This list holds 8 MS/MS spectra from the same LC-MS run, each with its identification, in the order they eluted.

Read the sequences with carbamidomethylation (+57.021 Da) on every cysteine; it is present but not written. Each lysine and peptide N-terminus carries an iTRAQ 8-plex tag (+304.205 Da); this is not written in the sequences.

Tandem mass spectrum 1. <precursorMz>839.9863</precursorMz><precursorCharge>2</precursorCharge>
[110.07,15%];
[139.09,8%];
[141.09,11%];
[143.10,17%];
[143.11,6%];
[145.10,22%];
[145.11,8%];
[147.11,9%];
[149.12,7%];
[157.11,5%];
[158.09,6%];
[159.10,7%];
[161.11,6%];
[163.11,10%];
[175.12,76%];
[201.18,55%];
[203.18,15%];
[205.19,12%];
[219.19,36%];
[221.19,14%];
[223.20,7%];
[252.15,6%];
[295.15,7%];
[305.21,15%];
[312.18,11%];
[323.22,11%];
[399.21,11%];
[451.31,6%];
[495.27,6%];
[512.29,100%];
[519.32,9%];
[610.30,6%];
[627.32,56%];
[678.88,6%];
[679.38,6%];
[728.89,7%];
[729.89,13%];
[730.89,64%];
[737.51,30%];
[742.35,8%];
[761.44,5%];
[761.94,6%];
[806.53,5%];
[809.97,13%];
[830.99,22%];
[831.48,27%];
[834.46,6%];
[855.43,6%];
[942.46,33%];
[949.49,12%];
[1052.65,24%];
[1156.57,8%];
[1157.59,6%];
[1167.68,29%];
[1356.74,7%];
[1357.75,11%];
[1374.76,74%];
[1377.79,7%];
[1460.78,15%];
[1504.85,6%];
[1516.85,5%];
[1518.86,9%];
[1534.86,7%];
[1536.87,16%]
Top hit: KSIDDLSHR (confidence 99%)
Theoretical neutral mass: 1677.9623 Da
Cleavages seen: 8 of 8
Annotation:
[110.07,15%] [Imm-H];
[139.09,8%] [?];
[141.09,11%] [?];
[143.10,17%] [?];
[143.11,6%] [?];
[145.10,22%] [?];
[145.11,8%] [?];
[147.11,9%] [?];
[149.12,7%] [?];
[157.11,5%] [y1-H2O+];
[158.09,6%] [y1-NH3+];
[159.10,7%] [?];
[161.11,6%] [?];
[163.11,10%] [?];
[175.12,76%] [y1+];
[201.18,55%] [?];
[203.18,15%] [?];
[205.19,12%] [?];
[219.19,36%] [?];
[221.19,14%] [?];
[223.20,7%] [?];
[252.15,6%] [?];
[295.15,7%] [y2-NH3+];
[305.21,15%] [?];
[312.18,11%] [y2+];
[323.22,11%] [?];
[399.21,11%] [y3+];
[451.31,6%] [?];
[495.27,6%] [y4-NH3+];
[512.29,100%] [y4+];
[519.32,9%] [?];
[610.30,6%] [y5-NH3+];
[627.32,56%] [y5+];
[678.88,6%] [?];
[679.38,6%] [?];
[728.89,7%] [?];
[729.89,13%] [?];
[730.89,64%] [?];
[737.51,30%] [b1+];
[742.35,8%] [y6+];
[761.44,5%] [?];
[761.94,6%] [?];
[806.53,5%] [b2-H2O+];
[809.97,13%] [?];
[830.99,22%] [precursor-H2O++];
[831.48,27%] [precursor-NH3++];
[834.46,6%] [?];
[855.43,6%] [y7+];
[942.46,33%] [y8+];
[949.49,12%] [?];
[1052.65,24%] [b4+];
[1156.57,8%] [?];
[1157.59,6%] [?];
[1167.68,29%] [b5+];
[1356.74,7%] [?];
[1357.75,11%] [?];
[1374.76,74%] [?];
[1377.79,7%] [?];
[1460.78,15%] [?];
[1504.85,6%] [b8+];
[1516.85,5%] [?];
[1518.86,9%] [?];
[1534.86,7%] [?];
[1536.87,16%] [?]

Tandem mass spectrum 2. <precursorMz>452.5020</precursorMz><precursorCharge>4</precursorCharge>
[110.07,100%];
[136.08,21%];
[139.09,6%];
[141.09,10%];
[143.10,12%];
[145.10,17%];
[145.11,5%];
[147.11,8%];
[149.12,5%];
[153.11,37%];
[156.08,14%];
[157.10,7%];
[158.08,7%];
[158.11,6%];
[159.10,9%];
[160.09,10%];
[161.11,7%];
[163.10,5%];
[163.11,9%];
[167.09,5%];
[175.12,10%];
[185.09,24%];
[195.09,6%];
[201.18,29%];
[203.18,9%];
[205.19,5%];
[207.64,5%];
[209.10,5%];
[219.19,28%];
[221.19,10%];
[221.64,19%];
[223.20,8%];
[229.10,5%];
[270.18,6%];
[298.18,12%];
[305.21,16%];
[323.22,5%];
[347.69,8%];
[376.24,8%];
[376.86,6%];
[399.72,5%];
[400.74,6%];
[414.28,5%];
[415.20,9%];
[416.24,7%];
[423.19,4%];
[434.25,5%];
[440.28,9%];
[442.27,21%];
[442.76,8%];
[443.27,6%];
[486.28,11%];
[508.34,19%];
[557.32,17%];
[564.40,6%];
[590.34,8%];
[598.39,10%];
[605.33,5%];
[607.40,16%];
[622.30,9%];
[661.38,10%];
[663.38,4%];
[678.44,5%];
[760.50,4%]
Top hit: HYLGHTDDIK (confidence 90%)
Theoretical neutral mass: 1805.9886 Da
Cleavages seen: 4 of 9
Annotation:
[110.07,100%] [Imm-H];
[136.08,21%] [Imm-Y];
[139.09,6%] [?];
[141.09,10%] [?];
[143.10,12%] [?];
[145.10,17%] [?];
[145.11,5%] [?];
[147.11,8%] [?];
[149.12,5%] [?];
[153.11,37%] [?];
[156.08,14%] [?];
[157.10,7%] [?];
[158.08,7%] [?];
[158.11,6%] [?];
[159.10,9%] [?];
[160.09,10%] [?];
[161.11,7%] [?];
[163.10,5%] [?];
[163.11,9%] [?];
[167.09,5%] [?];
[175.12,10%] [?];
[185.09,24%] [?];
[195.09,6%] [?];
[201.18,29%] [?];
[203.18,9%] [?];
[205.19,5%] [?];
[207.64,5%] [?];
[209.10,5%] [?];
[219.19,28%] [?];
[221.19,10%] [?];
[221.64,19%] [b1++];
[223.20,8%] [?];
[229.10,5%] [?];
[270.18,6%] [?];
[298.18,12%] [?];
[305.21,16%] [?];
[323.22,5%] [?];
[347.69,8%] [?];
[376.24,8%] [?];
[376.86,6%] [b7+++];
[399.72,5%] [?];
[400.74,6%] [?];
[414.28,5%] [a1+];
[415.20,9%] [b8+++];
[416.24,7%] [?];
[423.19,4%] [?];
[434.25,5%] [?];
[440.28,9%] [?];
[442.27,21%] [b1+];
[442.76,8%] [?];
[443.27,6%] [?];
[486.28,11%] [?];
[508.34,19%] [?];
[557.32,17%] [?];
[564.40,6%] [y2+];
[590.34,8%] [?];
[598.39,10%] [?];
[605.33,5%] [b2+];
[607.40,16%] [?];
[622.30,9%] [b8++];
[661.38,10%] [?];
[663.38,4%] [?];
[678.44,5%] [?];
[760.50,4%] [?]

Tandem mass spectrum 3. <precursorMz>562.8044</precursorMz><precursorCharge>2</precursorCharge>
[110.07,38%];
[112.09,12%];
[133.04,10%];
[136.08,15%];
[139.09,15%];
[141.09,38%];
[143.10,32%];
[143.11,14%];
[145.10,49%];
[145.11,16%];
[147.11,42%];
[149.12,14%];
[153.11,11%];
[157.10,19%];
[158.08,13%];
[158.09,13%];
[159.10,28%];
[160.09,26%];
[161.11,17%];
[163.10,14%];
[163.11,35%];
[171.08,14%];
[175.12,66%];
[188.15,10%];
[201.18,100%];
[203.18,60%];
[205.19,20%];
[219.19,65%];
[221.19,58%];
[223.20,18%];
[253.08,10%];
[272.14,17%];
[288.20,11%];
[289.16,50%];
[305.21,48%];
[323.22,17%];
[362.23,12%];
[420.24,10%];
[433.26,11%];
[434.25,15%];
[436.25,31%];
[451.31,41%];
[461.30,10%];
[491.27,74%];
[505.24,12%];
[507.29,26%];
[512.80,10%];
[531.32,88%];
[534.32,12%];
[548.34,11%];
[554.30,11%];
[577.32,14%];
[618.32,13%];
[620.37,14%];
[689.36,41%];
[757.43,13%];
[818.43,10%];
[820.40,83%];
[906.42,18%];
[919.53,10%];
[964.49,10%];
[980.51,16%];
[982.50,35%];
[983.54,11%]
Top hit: MAISENR (confidence 98%)
Theoretical neutral mass: 1123.5962 Da
Cleavages seen: 5 of 6
Annotation:
[110.07,38%] [?];
[112.09,12%] [Imm-R-NH3];
[133.04,10%] [?];
[136.08,15%] [?];
[139.09,15%] [?];
[141.09,38%] [?];
[143.10,32%] [?];
[143.11,14%] [?];
[145.10,49%] [?];
[145.11,16%] [?];
[147.11,42%] [?];
[149.12,14%] [?];
[153.11,11%] [?];
[157.10,19%] [?];
[158.08,13%] [?];
[158.09,13%] [y1-NH3+];
[159.10,28%] [?];
[160.09,26%] [?];
[161.11,17%] [?];
[163.10,14%] [?];
[163.11,35%] [?];
[171.08,14%] [?];
[175.12,66%] [y1+];
[188.15,10%] [?];
[201.18,100%] [?];
[203.18,60%] [?];
[205.19,20%] [?];
[219.19,65%] [?];
[221.19,58%] [?];
[223.20,18%] [?];
[253.08,10%] [?];
[272.14,17%] [y2-NH3+];
[288.20,11%] [?];
[289.16,50%] [y2+];
[305.21,48%] [?];
[323.22,17%] [?];
[362.23,12%] [?];
[420.24,10%] [?];
[433.26,11%] [?];
[434.25,15%] [?];
[436.25,31%] [b1+];
[451.31,41%] [?];
[461.30,10%] [?];
[491.27,74%] [?];
[505.24,12%] [y4+];
[507.29,26%] [b2+];
[512.80,10%] [?];
[531.32,88%] [?];
[534.32,12%] [?];
[548.34,11%] [?];
[554.30,11%] [precursor-NH3++];
[577.32,14%] [?];
[618.32,13%] [y5+];
[620.37,14%] [b3+];
[689.36,41%] [y6+];
[757.43,13%] [?];
[818.43,10%] [b5-H2O+];
[820.40,83%] [?];
[906.42,18%] [?];
[919.53,10%] [?];
[964.49,10%] [?];
[980.51,16%] [?];
[982.50,35%] [?];
[983.54,11%] [?]

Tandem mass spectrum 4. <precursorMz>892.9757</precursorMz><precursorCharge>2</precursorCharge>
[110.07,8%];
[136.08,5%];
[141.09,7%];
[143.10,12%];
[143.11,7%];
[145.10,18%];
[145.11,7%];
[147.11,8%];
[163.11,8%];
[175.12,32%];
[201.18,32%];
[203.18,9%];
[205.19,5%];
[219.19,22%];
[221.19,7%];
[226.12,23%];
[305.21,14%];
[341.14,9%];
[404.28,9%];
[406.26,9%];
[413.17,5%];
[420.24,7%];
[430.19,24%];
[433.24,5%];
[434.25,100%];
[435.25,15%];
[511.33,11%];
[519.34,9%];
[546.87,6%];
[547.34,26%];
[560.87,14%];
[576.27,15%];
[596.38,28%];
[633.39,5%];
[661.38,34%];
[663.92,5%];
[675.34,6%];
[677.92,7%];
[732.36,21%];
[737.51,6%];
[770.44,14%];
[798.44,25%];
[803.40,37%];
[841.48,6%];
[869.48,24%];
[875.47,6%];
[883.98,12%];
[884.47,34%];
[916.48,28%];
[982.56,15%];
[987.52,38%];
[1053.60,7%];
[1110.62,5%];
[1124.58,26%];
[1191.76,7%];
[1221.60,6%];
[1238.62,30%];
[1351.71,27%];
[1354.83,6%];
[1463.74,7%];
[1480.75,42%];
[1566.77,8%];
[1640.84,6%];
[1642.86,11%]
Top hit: EINHAIAGVGTNER (confidence 99%)
Theoretical neutral mass: 1783.9484 Da
Cleavages seen: 10 of 13
Annotation:
[110.07,8%] [Imm-H];
[136.08,5%] [?];
[141.09,7%] [?];
[143.10,12%] [?];
[143.11,7%] [?];
[145.10,18%] [?];
[145.11,7%] [?];
[147.11,8%] [?];
[163.11,8%] [?];
[175.12,32%] [y1+];
[201.18,32%] [?];
[203.18,9%] [?];
[205.19,5%] [?];
[219.19,22%] [?];
[221.19,7%] [?];
[226.12,23%] [?];
[305.21,14%] [?];
[341.14,9%] [?];
[404.28,9%] [?];
[406.26,9%] [a1+];
[413.17,5%] [?];
[420.24,7%] [?];
[430.19,24%] [?];
[433.24,5%] [?];
[434.25,100%] [b1+];
[435.25,15%] [?];
[511.33,11%] [?];
[519.34,9%] [?];
[546.87,6%] [?];
[547.34,26%] [b2+];
[560.87,14%] [?];
[576.27,15%] [y5+];
[596.38,28%] [?];
[633.39,5%] [a3+];
[661.38,34%] [b3+];
[663.92,5%] [?];
[675.34,6%] [y6+];
[677.92,7%] [?];
[732.36,21%] [y7+];
[737.51,6%] [?];
[770.44,14%] [a4+];
[798.44,25%] [b4+];
[803.40,37%] [y8+];
[841.48,6%] [a5+];
[869.48,24%] [b5+];
[875.47,6%] [?];
[883.98,12%] [precursor-H2O++];
[884.47,34%] [precursor-NH3++];
[916.48,28%] [y9+];
[982.56,15%] [b6+];
[987.52,38%] [y10+];
[1053.60,7%] [b7+];
[1110.62,5%] [b8+];
[1124.58,26%] [y11+];
[1191.76,7%] [?];
[1221.60,6%] [y12-NH3+];
[1238.62,30%] [y12+];
[1351.71,27%] [y13+];
[1354.83,6%] [?];
[1463.74,7%] [?];
[1480.75,42%] [?];
[1566.77,8%] [?];
[1640.84,6%] [?];
[1642.86,11%] [?]

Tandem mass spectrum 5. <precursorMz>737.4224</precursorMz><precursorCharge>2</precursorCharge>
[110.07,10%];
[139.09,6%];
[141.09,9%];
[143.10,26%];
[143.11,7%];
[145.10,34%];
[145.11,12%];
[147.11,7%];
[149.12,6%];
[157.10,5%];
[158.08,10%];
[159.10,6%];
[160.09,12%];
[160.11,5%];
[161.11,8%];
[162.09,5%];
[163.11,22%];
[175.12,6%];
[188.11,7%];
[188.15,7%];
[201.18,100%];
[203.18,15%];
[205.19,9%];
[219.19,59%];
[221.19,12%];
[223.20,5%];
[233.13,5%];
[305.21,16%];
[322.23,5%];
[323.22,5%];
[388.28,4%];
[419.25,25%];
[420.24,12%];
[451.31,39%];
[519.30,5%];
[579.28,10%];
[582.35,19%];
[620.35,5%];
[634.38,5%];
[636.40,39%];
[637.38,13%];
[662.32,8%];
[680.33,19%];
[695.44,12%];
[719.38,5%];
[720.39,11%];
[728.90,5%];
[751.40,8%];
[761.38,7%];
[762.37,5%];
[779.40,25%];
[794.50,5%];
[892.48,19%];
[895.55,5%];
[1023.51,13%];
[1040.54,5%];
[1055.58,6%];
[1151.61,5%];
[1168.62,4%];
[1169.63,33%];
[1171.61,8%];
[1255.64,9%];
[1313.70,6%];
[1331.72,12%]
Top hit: NCTVIMK (confidence 99%)
Theoretical neutral mass: 1472.8305 Da
Cleavages seen: 6 of 6
Annotation:
[110.07,10%] [?];
[139.09,6%] [?];
[141.09,9%] [?];
[143.10,26%] [?];
[143.11,7%] [?];
[145.10,34%] [?];
[145.11,12%] [?];
[147.11,7%] [?];
[149.12,6%] [?];
[157.10,5%] [?];
[158.08,10%] [?];
[159.10,6%] [?];
[160.09,12%] [?];
[160.11,5%] [?];
[161.11,8%] [?];
[162.09,5%] [?];
[163.11,22%] [?];
[175.12,6%] [?];
[188.11,7%] [?];
[188.15,7%] [?];
[201.18,100%] [?];
[203.18,15%] [?];
[205.19,9%] [?];
[219.19,59%] [?];
[221.19,12%] [?];
[223.20,5%] [?];
[233.13,5%] [?];
[305.21,16%] [whole tag];
[322.23,5%] [?];
[323.22,5%] [?];
[388.28,4%] [?];
[419.25,25%] [b1+];
[420.24,12%] [?];
[451.31,39%] [y1+];
[519.30,5%] [?];
[579.28,10%] [b2+];
[582.35,19%] [y2+];
[620.35,5%] [?];
[634.38,5%] [?];
[636.40,39%] [?];
[637.38,13%] [?];
[662.32,8%] [b3-H2O+];
[680.33,19%] [b3+];
[695.44,12%] [y3+];
[719.38,5%] [?];
[720.39,11%] [?];
[728.90,5%] [precursor-NH3++];
[751.40,8%] [a4+];
[761.38,7%] [b4-H2O+];
[762.37,5%] [b4-NH3+];
[779.40,25%] [b4+];
[794.50,5%] [y4+];
[892.48,19%] [b5+];
[895.55,5%] [y5+];
[1023.51,13%] [b6+];
[1040.54,5%] [?];
[1055.58,6%] [y6+];
[1151.61,5%] [?];
[1168.62,4%] [?];
[1169.63,33%] [?];
[1171.61,8%] [?];
[1255.64,9%] [?];
[1313.70,6%] [?];
[1331.72,12%] [?]

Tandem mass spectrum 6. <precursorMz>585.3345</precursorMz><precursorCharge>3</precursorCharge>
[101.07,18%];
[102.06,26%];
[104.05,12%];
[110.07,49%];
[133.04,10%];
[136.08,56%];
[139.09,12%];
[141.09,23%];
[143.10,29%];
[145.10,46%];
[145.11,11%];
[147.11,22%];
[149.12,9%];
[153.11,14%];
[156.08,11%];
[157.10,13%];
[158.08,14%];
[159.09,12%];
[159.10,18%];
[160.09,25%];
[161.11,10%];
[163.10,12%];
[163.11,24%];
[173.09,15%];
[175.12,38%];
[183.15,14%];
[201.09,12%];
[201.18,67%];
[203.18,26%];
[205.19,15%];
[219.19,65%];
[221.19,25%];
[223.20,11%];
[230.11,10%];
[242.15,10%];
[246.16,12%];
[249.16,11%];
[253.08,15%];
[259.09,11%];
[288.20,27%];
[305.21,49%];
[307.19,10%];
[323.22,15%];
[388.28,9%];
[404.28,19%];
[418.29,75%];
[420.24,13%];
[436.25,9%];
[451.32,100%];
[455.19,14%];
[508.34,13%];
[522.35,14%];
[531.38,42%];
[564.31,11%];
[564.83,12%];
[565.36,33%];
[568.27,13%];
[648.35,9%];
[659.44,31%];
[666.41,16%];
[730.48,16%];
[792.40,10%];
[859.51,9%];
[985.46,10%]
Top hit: LLQAENDTNK (confidence 99%)
Theoretical neutral mass: 1752.9831 Da
Cleavages seen: 8 of 9
Annotation:
[101.07,18%] [Imm-Q];
[102.06,26%] [Imm-E];
[104.05,12%] [?];
[110.07,49%] [?];
[133.04,10%] [?];
[136.08,56%] [?];
[139.09,12%] [?];
[141.09,23%] [?];
[143.10,29%] [?];
[145.10,46%] [?];
[145.11,11%] [?];
[147.11,22%] [?];
[149.12,9%] [?];
[153.11,14%] [?];
[156.08,11%] [?];
[157.10,13%] [?];
[158.08,14%] [?];
[159.09,12%] [?];
[159.10,18%] [?];
[160.09,25%] [?];
[161.11,10%] [?];
[163.10,12%] [?];
[163.11,24%] [?];
[173.09,15%] [?];
[175.12,38%] [?];
[183.15,14%] [?];
[201.09,12%] [?];
[201.18,67%] [?];
[203.18,26%] [?];
[205.19,15%] [?];
[219.19,65%] [?];
[221.19,25%] [?];
[223.20,11%] [?];
[230.11,10%] [?];
[242.15,10%] [?];
[246.16,12%] [?];
[249.16,11%] [?];
[253.08,15%] [?];
[259.09,11%] [?];
[288.20,27%] [?];
[305.21,49%] [?];
[307.19,10%] [?];
[323.22,15%] [?];
[388.28,9%] [?];
[404.28,19%] [?];
[418.29,75%] [b1+];
[420.24,13%] [?];
[436.25,9%] [?];
[451.32,100%] [y1+];
[455.19,14%] [?];
[508.34,13%] [?];
[522.35,14%] [?];
[531.38,42%] [b2+];
[564.31,11%] [?];
[564.83,12%] [?];
[565.36,33%] [y2+];
[568.27,13%] [?];
[648.35,9%] [?];
[659.44,31%] [b3+];
[666.41,16%] [y3+];
[730.48,16%] [b4+];
[792.40,10%] [?];
[859.51,9%] [b5+];
[985.46,10%] [?]

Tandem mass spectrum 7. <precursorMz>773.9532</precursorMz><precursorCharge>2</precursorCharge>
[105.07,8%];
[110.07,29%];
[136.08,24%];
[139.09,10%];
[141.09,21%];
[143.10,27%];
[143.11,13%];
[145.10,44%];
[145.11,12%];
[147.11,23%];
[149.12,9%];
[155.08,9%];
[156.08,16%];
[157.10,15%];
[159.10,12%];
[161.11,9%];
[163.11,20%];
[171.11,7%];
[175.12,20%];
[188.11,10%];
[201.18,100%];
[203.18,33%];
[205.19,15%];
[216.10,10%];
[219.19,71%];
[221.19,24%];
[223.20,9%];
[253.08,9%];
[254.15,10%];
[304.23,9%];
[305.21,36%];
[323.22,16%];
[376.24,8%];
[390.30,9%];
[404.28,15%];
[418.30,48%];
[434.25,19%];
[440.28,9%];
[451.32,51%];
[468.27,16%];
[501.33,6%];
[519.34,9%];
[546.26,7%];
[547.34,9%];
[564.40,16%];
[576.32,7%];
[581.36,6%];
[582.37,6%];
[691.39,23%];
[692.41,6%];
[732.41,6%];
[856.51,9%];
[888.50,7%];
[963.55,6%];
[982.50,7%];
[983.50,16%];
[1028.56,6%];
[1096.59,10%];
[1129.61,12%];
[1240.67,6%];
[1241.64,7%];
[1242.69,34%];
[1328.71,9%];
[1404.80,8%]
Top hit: LTGDYELK (confidence 98%)
Theoretical neutral mass: 1545.8864 Da
Cleavages seen: 5 of 7
Annotation:
[105.07,8%] [?];
[110.07,29%] [?];
[136.08,24%] [Imm-Y];
[139.09,10%] [?];
[141.09,21%] [?];
[143.10,27%] [?];
[143.11,13%] [?];
[145.10,44%] [?];
[145.11,12%] [?];
[147.11,23%] [?];
[149.12,9%] [?];
[155.08,9%] [?];
[156.08,16%] [?];
[157.10,15%] [?];
[159.10,12%] [?];
[161.11,9%] [?];
[163.11,20%] [?];
[171.11,7%] [?];
[175.12,20%] [?];
[188.11,10%] [?];
[201.18,100%] [?];
[203.18,33%] [?];
[205.19,15%] [?];
[216.10,10%] [?];
[219.19,71%] [?];
[221.19,24%] [?];
[223.20,9%] [?];
[253.08,9%] [?];
[254.15,10%] [?];
[304.23,9%] [?];
[305.21,36%] [?];
[323.22,16%] [?];
[376.24,8%] [?];
[390.30,9%] [a1+];
[404.28,15%] [?];
[418.30,48%] [b1+];
[434.25,19%] [?];
[440.28,9%] [?];
[451.32,51%] [y1+];
[468.27,16%] [?];
[501.33,6%] [b2-H2O+];
[519.34,9%] [b2+];
[546.26,7%] [?];
[547.34,9%] [?];
[564.40,16%] [y2+];
[576.32,7%] [?];
[581.36,6%] [?];
[582.37,6%] [?];
[691.39,23%] [b4+];
[692.41,6%] [?];
[732.41,6%] [?];
[856.51,9%] [y4+];
[888.50,7%] [?];
[963.55,6%] [?];
[982.50,7%] [?];
[983.50,16%] [b6+];
[1028.56,6%] [y6+];
[1096.59,10%] [b7+];
[1129.61,12%] [y7+];
[1240.67,6%] [?];
[1241.64,7%] [?];
[1242.69,34%] [?];
[1328.71,9%] [?];
[1404.80,8%] [?]

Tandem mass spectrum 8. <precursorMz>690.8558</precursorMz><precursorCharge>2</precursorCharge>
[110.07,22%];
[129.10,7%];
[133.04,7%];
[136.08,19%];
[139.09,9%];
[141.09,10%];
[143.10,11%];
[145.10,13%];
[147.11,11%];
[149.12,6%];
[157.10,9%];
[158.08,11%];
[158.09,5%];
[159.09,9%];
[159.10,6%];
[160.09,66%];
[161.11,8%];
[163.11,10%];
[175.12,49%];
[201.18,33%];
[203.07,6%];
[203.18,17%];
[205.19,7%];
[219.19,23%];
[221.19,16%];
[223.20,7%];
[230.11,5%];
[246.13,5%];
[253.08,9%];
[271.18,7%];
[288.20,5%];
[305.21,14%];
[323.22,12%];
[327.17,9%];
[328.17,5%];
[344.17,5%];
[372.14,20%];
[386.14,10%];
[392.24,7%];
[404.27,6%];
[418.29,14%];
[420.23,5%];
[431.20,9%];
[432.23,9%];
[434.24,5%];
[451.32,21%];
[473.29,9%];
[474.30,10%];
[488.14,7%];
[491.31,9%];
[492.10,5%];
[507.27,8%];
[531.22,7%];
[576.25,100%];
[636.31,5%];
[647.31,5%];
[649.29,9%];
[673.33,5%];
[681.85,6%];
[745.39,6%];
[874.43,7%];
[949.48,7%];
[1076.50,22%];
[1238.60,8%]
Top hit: SDELAEAWR (confidence 99%)
Theoretical neutral mass: 1379.6988 Da
Cleavages seen: 5 of 8
Annotation:
[110.07,22%] [?];
[129.10,7%] [?];
[133.04,7%] [?];
[136.08,19%] [?];
[139.09,9%] [?];
[141.09,10%] [?];
[143.10,11%] [?];
[145.10,13%] [?];
[147.11,11%] [?];
[149.12,6%] [?];
[157.10,9%] [?];
[158.08,11%] [?];
[158.09,5%] [y1-NH3+];
[159.09,9%] [Imm-W];
[159.10,6%] [?];
[160.09,66%] [?];
[161.11,8%] [?];
[163.11,10%] [?];
[175.12,49%] [y1+];
[201.18,33%] [?];
[203.07,6%] [?];
[203.18,17%] [?];
[205.19,7%] [?];
[219.19,23%] [?];
[221.19,16%] [?];
[223.20,7%] [?];
[230.11,5%] [?];
[246.13,5%] [?];
[253.08,9%] [?];
[271.18,7%] [?];
[288.20,5%] [?];
[305.21,14%] [?];
[323.22,12%] [?];
[327.17,9%] [?];
[328.17,5%] [?];
[344.17,5%] [y2-NH3+];
[372.14,20%] [?];
[386.14,10%] [?];
[392.24,7%] [b1+];
[404.27,6%] [?];
[418.29,14%] [?];
[420.23,5%] [?];
[431.20,9%] [?];
[432.23,9%] [y3+];
[434.24,5%] [?];
[451.32,21%] [?];
[473.29,9%] [?];
[474.30,10%] [?];
[488.14,7%] [?];
[491.31,9%] [?];
[492.10,5%] [?];
[507.27,8%] [b2+];
[531.22,7%] [?];
[576.25,100%] [?];
[636.31,5%] [b3+];
[647.31,5%] [?];
[649.29,9%] [?];
[673.33,5%] [?];
[681.85,6%] [precursor-H2O++];
[745.39,6%] [y6+];
[874.43,7%] [y7+];
[949.48,7%] [b6+];
[1076.50,22%] [?];
[1238.60,8%] [?]

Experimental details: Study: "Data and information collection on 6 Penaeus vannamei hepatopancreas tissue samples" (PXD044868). The sample was sourced from Penaeus vannamei. Sample details: material: hepatopancreas; treatment: white spot syndrome virus infection; time: 12 h post infection. Digestion was done with trypsin. Acquisition was done on Q Exactive HF.